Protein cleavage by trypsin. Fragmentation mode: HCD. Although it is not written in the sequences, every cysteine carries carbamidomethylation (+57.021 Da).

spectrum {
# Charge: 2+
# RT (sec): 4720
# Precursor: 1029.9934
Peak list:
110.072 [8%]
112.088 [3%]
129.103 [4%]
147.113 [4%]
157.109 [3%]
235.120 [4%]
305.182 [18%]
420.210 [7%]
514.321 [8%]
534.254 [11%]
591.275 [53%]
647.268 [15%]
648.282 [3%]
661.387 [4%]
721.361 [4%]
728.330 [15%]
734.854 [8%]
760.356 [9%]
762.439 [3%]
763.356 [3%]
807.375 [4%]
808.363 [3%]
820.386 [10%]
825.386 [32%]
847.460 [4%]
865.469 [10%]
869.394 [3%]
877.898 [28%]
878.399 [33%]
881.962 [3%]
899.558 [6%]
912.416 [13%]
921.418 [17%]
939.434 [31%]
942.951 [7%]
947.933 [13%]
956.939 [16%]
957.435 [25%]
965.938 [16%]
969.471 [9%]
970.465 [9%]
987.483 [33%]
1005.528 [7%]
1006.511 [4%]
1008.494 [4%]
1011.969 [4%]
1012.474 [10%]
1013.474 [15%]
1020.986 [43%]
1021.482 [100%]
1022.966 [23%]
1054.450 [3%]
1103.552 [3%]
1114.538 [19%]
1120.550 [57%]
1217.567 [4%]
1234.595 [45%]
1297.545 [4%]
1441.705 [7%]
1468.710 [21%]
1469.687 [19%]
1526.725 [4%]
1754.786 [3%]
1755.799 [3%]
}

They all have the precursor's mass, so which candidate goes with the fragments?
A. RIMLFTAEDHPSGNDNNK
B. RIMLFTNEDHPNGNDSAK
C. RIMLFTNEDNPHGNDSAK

It's C: RIMLFTNEDNPHGNDSAK. b and y ions matched in the spectrum: 6 for A, 21 for B and 24 for C.

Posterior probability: 0.99
Fragment ions:
- 110.072: H immonium
- 112.088: R-NH3 immonium
- 129.103: y1-H2O
- 147.113: y1
- 235.120: internal PH
- 305.182: y3
- 420.210: y4
- 514.321: b4
- 534.254: y5
- 591.275: y6
- 661.387: b5
- 728.330: y7
- 734.854: b12(2+)
- 762.439: b6
- 763.356: b13(2+)
- 807.375: y8-H2O
- 808.363: y8-NH3
- 820.386: b14(2+)
- 825.386: y8
- 869.394: b15-NH3(2+)
- 877.898: b15(2+)
- 878.399: b15(2+) M+1
- 912.416: b16-H2O(2+)
- 921.418: b16(2+)
- 939.434: y9
- 947.933: b17-H2O(2+)
- 956.939: b17(2+)
- 957.435: b17(2+) M+1
- 1005.528: b8
- 1020.986: p-H2O(2+)
- 1021.482: p-NH3(2+)
- 1054.450: y10
- 1120.550: b9
- 1217.567: b10-NH3
- 1234.595: b10
- 1297.545: y12
- 1468.710: b12
- 1754.786: b15
- 1755.799: b15 M+1